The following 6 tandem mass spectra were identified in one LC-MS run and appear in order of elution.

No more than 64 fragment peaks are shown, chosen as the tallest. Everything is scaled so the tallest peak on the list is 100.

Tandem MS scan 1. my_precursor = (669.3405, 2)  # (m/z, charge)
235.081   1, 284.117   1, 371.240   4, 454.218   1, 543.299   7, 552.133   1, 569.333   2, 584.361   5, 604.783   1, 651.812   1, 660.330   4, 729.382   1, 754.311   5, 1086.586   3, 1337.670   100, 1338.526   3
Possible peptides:
- HDSLWDGRPVR, probability 90%
Modifications: none
Elemental formula: C58H88N20O17
Calculated monoisotopic mass: 1336.6636 Da
Bond coverage: 3 of 10
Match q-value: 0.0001
Precursor neutral mass: 1336.666 Da
Interpreted peaks:
y3: 371.240
y5: 584.361
y9(2+): 543.299
b6: 754.311
b2-18: 235.081
prec-18(2+): 660.330
prec: 1337.670

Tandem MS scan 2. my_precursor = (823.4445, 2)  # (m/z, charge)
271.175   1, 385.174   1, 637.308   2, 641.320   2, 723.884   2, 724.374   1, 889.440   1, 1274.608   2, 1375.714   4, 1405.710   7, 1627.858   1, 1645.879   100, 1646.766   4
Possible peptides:
- KAAPASDFTPSAEIIK, probability 90%
Modifications: none
Elemental formula: C74H120N18O24
Calculated monoisotopic mass: 1644.8723 Da
Bond coverage: 5 of 15
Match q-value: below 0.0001
Precursor neutral mass: 1644.874 Da
Interpreted peaks:
y13: 1375.714
y14(2+): 723.884
b3: 271.175
b7: 641.320
b9: 889.440
b13(2+): 637.308
prec: 1645.879

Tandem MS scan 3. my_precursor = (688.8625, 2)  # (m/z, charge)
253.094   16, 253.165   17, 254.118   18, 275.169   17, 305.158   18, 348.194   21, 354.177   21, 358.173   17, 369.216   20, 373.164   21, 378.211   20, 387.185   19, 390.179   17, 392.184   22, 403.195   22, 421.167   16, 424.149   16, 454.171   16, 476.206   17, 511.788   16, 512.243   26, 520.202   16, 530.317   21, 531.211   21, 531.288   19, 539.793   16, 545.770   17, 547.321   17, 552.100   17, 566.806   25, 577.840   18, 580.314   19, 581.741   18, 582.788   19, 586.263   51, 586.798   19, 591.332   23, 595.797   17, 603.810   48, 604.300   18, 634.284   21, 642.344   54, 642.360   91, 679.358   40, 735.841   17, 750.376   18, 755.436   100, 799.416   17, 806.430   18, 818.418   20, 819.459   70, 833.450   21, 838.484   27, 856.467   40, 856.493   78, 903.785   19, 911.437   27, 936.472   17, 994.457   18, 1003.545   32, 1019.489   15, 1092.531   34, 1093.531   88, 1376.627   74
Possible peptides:
- ELMFTILRPGEA, probability 90%
Modifications: none
Elemental formula: C62H101N15O18S
Calculated monoisotopic mass: 1375.7170 Da
Bond coverage: 5 of 11
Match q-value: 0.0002
Precursor neutral mass: 1375.710 Da
Interpreted peaks:
y4: 373.164
y6: 642.360
y7: 755.436
y8: 856.493
y9: 1003.545
y5-17: 512.243
y7-18(2+): 369.216
y8-18: 838.484

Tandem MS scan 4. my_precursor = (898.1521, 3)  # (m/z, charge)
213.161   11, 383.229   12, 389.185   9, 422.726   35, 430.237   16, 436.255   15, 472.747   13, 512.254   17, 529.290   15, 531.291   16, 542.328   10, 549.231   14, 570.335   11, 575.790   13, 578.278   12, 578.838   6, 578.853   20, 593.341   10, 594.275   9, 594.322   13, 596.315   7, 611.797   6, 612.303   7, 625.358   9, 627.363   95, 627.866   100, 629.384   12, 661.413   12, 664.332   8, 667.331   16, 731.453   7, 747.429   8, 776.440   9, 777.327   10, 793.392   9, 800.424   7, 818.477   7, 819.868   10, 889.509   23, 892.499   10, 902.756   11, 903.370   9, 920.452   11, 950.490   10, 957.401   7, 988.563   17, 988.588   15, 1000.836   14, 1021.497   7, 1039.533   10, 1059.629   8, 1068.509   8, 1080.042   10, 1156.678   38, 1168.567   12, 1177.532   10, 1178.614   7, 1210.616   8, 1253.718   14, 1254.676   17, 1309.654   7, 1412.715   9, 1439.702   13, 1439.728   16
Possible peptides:
- VIC[+57.0215]RPYMFTASLPPAVAASTVTALR, probability 90%
Modifications: carbamidomethylation on C3
Elemental formula: C121H198N32O33S2
Calculated monoisotopic mass: 2691.4240 Da
Bond coverage: 11 of 24
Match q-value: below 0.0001
Precursor neutral mass: 2691.434 Da
Interpreted peaks:
y7: 747.429
y8: 818.477
y9: 889.509
y10: 988.588
y11: 1059.629
y12: 1156.678
y12(2+): 578.838
y13: 1253.718
y13(2+): 627.363
b2: 213.161
b4: 529.290
b7: 920.452
b9: 1168.567
b12: 1439.728
y5-17: 542.328
y9-18(2+): 436.255
y12-17(2+): 570.335
b9-18(2+): 575.790
b10-17(2+): 611.797
b10-17(2+) isotope: 612.303
y13(2+) isotope: 627.866

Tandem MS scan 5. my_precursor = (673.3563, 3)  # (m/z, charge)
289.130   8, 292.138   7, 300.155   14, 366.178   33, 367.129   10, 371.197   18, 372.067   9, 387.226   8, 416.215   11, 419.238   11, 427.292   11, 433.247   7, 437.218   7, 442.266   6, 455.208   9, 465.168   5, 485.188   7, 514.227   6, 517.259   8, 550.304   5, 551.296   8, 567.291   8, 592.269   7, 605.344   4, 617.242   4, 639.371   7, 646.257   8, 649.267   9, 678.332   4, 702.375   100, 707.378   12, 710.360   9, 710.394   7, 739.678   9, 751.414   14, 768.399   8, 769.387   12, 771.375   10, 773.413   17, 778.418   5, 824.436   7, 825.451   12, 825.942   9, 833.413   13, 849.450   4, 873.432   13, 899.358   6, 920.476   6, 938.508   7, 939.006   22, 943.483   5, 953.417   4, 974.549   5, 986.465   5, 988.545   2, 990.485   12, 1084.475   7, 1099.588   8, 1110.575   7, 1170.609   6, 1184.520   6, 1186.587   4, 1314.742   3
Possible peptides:
- AADLLVEHAPDLAPWIMR, probability 90%
Modifications: none
Elemental formula: C92H144N24O25S
Calculated monoisotopic mass: 2017.0455 Da
Bond coverage: 8 of 17
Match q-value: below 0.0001
Precursor neutral mass: 2017.047 Da
Interpreted peaks:
y3: 419.238
y5: 702.375
y6: 773.413
y14(2+): 824.436
y16(2+): 938.508
b4: 371.197
b8: 849.450
b9: 920.476
b14(2+): 707.378
y2-17: 289.130
b8-18(2+): 416.215
internal ADL: 300.155
internal VEH: 366.178

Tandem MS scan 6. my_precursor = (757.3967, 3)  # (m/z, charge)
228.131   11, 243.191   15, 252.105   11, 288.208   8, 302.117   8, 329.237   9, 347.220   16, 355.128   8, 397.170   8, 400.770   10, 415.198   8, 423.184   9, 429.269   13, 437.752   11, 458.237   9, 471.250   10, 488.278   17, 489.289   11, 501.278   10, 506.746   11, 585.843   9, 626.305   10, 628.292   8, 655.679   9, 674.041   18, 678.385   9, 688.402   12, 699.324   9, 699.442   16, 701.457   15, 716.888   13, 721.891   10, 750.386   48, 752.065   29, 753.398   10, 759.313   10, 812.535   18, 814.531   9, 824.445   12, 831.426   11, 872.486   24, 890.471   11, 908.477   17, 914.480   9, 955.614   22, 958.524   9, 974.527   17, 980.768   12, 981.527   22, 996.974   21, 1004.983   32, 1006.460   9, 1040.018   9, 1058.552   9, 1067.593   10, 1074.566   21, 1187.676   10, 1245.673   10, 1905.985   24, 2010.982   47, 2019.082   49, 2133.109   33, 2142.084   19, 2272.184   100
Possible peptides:
- HNLNFTIDAEEADRLALSLK, probability 90%
Modifications: none
Elemental formula: C99H160N28O33
Calculated monoisotopic mass: 2269.1703 Da
Bond coverage: 6 of 19
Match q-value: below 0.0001
Precursor neutral mass: 2269.168 Da
Interpreted peaks:
y7(2+): 400.770
y17: 1905.985
y18: 2019.082
y19: 2133.109
b2: 252.105
b5: 626.305
b18: 2010.982
y19-17(2+): 1058.552

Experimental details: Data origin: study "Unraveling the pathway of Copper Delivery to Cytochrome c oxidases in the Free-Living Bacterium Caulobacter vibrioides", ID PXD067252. The sample material stems from Caulobacter vibrioides NA1000. Sample conditions: strain: NA1000; material: whole cells. The digesting enzyme was trypsin. MS/MS acquired on timsTOF Pro.